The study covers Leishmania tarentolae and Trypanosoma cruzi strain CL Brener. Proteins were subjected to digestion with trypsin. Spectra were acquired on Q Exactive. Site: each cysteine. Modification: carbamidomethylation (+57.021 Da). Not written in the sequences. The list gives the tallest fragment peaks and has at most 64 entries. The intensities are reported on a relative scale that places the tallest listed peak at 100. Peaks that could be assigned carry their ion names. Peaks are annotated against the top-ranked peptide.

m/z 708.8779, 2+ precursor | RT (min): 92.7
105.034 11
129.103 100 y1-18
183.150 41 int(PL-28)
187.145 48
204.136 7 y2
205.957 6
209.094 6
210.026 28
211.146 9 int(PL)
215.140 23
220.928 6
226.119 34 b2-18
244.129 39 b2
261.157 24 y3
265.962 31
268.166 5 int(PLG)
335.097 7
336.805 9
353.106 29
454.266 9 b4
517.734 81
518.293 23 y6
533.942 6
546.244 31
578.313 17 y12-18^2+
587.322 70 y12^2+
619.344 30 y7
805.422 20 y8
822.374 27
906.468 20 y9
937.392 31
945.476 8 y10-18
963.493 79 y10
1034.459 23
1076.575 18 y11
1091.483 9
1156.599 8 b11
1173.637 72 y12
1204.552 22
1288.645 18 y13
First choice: KDPLGTWTGSLGGK (confidence 0.99)
Mods: none
Formula: C63H101N17O20
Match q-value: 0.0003
Precursor neutral mass: 1415.741 Da
Residues whose order the peaks leave open: G9-L11, G13-K14